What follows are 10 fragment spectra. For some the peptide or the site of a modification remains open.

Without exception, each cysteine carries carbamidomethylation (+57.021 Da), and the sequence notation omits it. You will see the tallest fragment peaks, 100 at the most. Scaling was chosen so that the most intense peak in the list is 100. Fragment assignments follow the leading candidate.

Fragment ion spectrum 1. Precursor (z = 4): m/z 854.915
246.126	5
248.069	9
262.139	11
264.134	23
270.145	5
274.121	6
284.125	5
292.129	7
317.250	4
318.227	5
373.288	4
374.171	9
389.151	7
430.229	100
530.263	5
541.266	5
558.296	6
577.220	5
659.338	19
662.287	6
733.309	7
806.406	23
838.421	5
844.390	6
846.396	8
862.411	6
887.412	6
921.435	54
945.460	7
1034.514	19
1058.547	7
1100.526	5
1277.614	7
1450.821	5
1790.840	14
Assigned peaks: internal-SC = 248.07; y2 = 262.14; a2 = 264.13; b2-H2O = 274.12; internal-PAD = 284.13; b2 = 292.13; b3-NH3 = 374.17; internal-CLD = 389.15; y4 = 430.23; y5-NH3 = 541.27; y5 = 558.30; y6 = 659.34; b7-H2O = 733.31; y7 = 806.41; b8-H2O = 846.40; y8 = 921.44; y9 = 1034.51; b16-H2O = 1790.84
Rank 1: QYVEGSSIPVPTHYYSIITSCLDFTQPADK, 90%
Mods: only the fixed ones | Monoisotopic mass: 3415.6282 Da | Protein: Autotaxin (ENPP2, Q13822) | Protein's organism: Homo sapiens | Observed mass: 3415.631 Da

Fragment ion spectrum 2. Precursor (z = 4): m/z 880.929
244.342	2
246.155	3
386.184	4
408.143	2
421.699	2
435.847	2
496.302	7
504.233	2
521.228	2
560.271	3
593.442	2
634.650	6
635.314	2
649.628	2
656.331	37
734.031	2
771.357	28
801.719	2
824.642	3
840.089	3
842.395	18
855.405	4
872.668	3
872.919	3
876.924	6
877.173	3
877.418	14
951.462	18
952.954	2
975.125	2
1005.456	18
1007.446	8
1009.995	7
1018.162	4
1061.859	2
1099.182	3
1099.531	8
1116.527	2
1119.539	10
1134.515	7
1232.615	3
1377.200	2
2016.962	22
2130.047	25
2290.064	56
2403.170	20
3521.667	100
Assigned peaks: y2 = 246.16; y4 = 496.30; b9 2+ = 560.27; y5 = 656.33; b7 = 877.42; b9 = 1119.54; b10 = 1232.62
Rank 1: NLNEKDYELLCLDGTRKPVEEYANCHLAR, 60%
Observed mass: 3519.687 Da

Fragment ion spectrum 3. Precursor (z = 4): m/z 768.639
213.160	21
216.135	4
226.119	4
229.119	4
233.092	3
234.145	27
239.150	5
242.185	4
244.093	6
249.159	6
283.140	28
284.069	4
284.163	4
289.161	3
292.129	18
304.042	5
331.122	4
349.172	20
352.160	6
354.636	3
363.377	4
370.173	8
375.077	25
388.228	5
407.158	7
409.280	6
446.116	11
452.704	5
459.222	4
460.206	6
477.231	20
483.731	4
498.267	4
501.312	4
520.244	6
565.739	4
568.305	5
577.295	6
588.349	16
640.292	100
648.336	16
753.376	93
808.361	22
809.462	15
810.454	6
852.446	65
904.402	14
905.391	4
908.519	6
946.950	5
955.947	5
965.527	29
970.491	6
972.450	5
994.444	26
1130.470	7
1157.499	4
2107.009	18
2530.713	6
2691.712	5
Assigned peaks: internal-VL = 213.16; y2-H2O = 216.14; y2 = 234.15; internal-QD = 244.09; internal-PGQ = 283.14; internal-SPV = 284.16; internal-YQ = 292.13; internal-QDS = 331.12; y3 = 349.17; internal-PGQS = 370.17; internal-YQD = 407.16; internal-PVLV = 409.28; y4-H2O = 459.22; y4-NH3 = 460.21; y4 = 477.23; internal-IYQD = 520.24; b5 = 577.30; y5 = 640.29; b6 = 648.34; y6 = 753.38; b7 = 808.36; y7 = 852.45; b16-H2O 2+ = 946.95; b16 2+ = 955.95; y8 = 965.53; b8 = 994.44; b9 = 1157.50; b18 = 2107.01
Rank 1: LGDKYACWYQQKPGQSPVLVIYQDSK, 99%
Mods: only the fixed ones | Monoisotopic mass: 3070.5222 Da | Protein: Immunoglobulin lambda variable 3-1 (IGLV3-1, P01715) | Protein's organism: Homo sapiens | Observed mass: 3070.527 Da

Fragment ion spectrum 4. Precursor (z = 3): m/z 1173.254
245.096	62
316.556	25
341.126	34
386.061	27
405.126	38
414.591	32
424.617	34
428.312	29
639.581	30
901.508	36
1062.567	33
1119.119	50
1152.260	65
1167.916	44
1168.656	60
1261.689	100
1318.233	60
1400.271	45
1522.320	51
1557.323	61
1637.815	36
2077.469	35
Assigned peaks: b2 = 245.10; b3-CH4SO = 341.13; b3 = 405.13; y8 = 901.51; y18 2+ = 1062.57; y19 2+ = 1119.12; y20 2+ = 1168.66; y22 2+ = 1261.69; y23 2+ = 1318.23; y27 2+ = 1557.32
Rank 1: M[Oxidation]PCAEDYLSVVLNQLCVLHEKTPVSDRVTK, 90%
Mods: oxidation on M1 | Monoisotopic mass: 3516.7415 Da | Protein: Albumin (ALB, P02768) | Protein's organism: Homo sapiens | Observed mass: 3516.740 Da

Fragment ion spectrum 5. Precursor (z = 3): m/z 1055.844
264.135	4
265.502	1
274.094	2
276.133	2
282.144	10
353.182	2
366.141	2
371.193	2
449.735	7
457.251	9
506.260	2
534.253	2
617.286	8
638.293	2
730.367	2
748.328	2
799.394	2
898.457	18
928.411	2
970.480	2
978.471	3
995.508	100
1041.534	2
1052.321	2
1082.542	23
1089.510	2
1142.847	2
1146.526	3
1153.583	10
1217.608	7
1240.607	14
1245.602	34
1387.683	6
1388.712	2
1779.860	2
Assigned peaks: internal-SPP-H2O = 264.14; b2 = 276.13; internal-SPP = 282.14; internal-ASPP = 353.18; internal-PTTA = 371.19; y8 2+ = 449.74; y4 = 457.25; internal-PTTAY = 534.25; y5 = 617.29; y6 = 730.37; b15-H2O 2+ = 799.39; y8 = 898.46; y9-NH3 = 978.47; y9 = 995.51; y10 = 1082.54; b9 = 1089.51; b10 = 1146.53; y11 = 1153.58; y23-H2O 2+ = 1217.61; y12 = 1240.61; b11 = 1245.60; y13 = 1387.68
Rank 1: FQPFHGLFDGVPTTAYFSASPPALCPQGR, 90%
Mods: only the fixed ones | Monoisotopic mass: 3164.5178 Da | Protein: 5'-3' exonuclease PLD4 (PLD4, Q96BZ4) | Protein's organism: Homo sapiens | Observed mass: 3164.510 Da

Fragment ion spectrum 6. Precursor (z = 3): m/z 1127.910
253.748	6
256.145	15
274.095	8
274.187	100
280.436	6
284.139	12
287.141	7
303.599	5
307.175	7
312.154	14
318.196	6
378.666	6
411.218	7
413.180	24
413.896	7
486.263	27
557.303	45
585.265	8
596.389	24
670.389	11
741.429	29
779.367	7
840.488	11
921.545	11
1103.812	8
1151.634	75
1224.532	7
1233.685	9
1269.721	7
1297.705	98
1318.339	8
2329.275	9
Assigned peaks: internal-PW-CO = 256.15; y2 = 274.19; internal-PW = 284.14; internal-PDV = 312.15; internal-PWE = 413.18; y4 = 486.26; y5 = 557.30; b5 = 596.39; y6 = 670.39; y7 = 741.43; y8 = 840.49; b8 = 921.55; y11 = 1151.63; b12-CH4SO = 1233.69; b12 = 1297.71
Rank 1: RVINLPLDSM[Oxidation]AAPWETGDTFPDVVAIAPDVR, 90%
Mods: oxidation on M10 | Monoisotopic mass: 3380.7075 Da | Protein: N-acetylmuramoyl-L-alanine amidase (PGLYRP2, Q96PD5) | Protein's organism: Homo sapiens | Observed mass: 3380.708 Da

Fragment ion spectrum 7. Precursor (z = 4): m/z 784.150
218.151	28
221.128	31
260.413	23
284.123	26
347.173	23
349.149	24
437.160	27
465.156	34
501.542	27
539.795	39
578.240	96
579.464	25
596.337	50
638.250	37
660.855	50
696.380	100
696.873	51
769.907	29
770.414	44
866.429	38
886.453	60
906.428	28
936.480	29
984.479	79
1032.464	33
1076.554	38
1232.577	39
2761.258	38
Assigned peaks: b9 2+ = 539.80; b10 2+ = 596.34; b11 2+ = 660.86; b12 2+ = 696.38; b13 2+ = 769.91; b13 2+ isotope = 770.41; b15-NH3 2+ = 886.45; y8 = 984.48; y10 = 1232.58
Rank 1: RPVPISYHQLEAFYSIFTTEQQDHVK, 90%
Mods: none | Monoisotopic mass: 3132.5669 Da | Protein: Receptor-type tyrosine-protein phosphatase gamma (PTPRG, P23470) | Protein's organism: Homo sapiens | Observed mass: 3132.571 Da

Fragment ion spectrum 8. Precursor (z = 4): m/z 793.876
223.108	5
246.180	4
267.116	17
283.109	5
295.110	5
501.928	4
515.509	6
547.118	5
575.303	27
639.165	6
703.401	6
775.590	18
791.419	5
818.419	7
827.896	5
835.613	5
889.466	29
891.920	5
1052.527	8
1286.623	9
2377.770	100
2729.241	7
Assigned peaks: y5 = 575.30; y6 = 703.40; y7 = 818.42; y8 = 889.47; y9 = 1052.53; y11 = 1286.62
Rank 1: TLM[Oxidation]FGSYLDDEKNWGLSFYADKPETTK, 60%
Observed mass: 3171.475 Da

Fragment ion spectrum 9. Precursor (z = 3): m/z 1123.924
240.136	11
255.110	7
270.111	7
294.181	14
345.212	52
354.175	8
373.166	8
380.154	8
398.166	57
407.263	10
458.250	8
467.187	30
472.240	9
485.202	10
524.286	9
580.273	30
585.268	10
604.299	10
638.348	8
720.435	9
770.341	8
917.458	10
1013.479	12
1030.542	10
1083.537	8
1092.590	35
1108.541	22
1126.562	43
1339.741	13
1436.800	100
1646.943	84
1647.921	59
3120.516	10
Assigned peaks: b3-H2O = 240.14; internal-PDG = 270.11; internal-PPV = 294.18; y3 = 345.21; internal-PQQ = 354.18; internal-PDGQ = 398.17; internal-IPPV = 407.26; b5 = 472.24; internal-PDGQS = 485.20; b6-H2O = 585.27; y6 = 604.30; y9 = 917.46; b10 = 1013.48; y10 = 1030.54; b11-H2O = 1108.54; b11 = 1126.56; y13 = 1339.74; y14 = 1436.80; y16 = 1646.94
Rank 1: VASVDMGPQQLPDGQSLPIPPVILAELGSDPTK, 90%
Mods: none | Monoisotopic mass: 3368.7538 Da | Protein: Beta-Ala-His dipeptidase (CNDP1, Q96KN2) | Protein's organism: Homo sapiens | Observed mass: 3368.750 Da

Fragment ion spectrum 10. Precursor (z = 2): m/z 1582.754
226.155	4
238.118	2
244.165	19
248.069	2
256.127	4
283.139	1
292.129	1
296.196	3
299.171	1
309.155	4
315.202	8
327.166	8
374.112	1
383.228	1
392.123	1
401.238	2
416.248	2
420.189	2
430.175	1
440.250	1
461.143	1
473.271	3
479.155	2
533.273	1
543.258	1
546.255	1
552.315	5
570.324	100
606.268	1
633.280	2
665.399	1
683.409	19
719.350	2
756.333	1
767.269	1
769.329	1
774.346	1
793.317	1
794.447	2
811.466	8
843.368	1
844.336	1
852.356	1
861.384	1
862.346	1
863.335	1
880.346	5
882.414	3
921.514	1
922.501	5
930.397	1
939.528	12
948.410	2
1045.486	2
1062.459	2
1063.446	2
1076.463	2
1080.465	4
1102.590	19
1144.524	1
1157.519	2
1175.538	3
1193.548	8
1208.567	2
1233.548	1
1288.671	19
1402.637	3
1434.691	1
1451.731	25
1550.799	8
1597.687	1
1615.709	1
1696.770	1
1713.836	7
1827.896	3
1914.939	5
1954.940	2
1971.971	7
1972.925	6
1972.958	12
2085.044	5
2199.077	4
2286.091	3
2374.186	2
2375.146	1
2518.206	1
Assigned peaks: y2-H2O = 226.16; internal-PGT-H2O = 238.12; y2 = 244.17; internal-SC = 248.07; internal-PGT = 256.13; internal-YQ = 292.13; b3-H2O = 296.20; y3 = 315.20; internal-PGTA = 327.17; b4-H2O = 383.23; internal-SCSG = 392.12; b4 = 401.24; y4 = 416.25; internal-YQQ = 420.19; y5 = 473.27; internal-YQQL = 533.27; b5-H2O = 543.26; y6-H2O = 552.32; y6 = 570.32; internal-WYQQ = 606.27; y7-H2O = 665.40; y7 = 683.41; b8-H2O = 774.35; y8-NH3 = 794.45; y8 = 811.47; b9-H2O = 861.38; y9-H2O = 921.51; y9-NH3 = 922.50; y9 = 939.53; b10-H2O = 948.41; b11-H2O = 1062.46; b11 = 1080.47; y10 = 1102.59; b12-H2O = 1175.54; b12 = 1193.55; b13-NH3 = 1233.55; y11 = 1288.67; y12-NH3 = 1434.69; y12 = 1451.73; y13 = 1550.80; b16-NH3 = 1597.69; y15 = 1827.90; y16 = 1914.94; y17-NH3 = 1954.94; y17 = 1971.97; y18 = 2085.04; y19 = 2199.08
Rank 1: VTISCSGSSSNIGSNYVYWYQQLPGTAPK, 99%
Mods: only the fixed ones | Monoisotopic mass: 3163.4921 Da | Protein: Immunoglobulin lambda variable 1-47 (IGLV1-47, P01700) | Protein's organism: Homo sapiens | Observed mass: 3163.493 Da

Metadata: Sample origin: Homo sapiens. Enzyme: trypsin. The experiment used Q Exactive as its mass spectrometer. These are deconvoluted peaks, so an ion of higher charge, the precursor included, can appear at its 1+ m/z.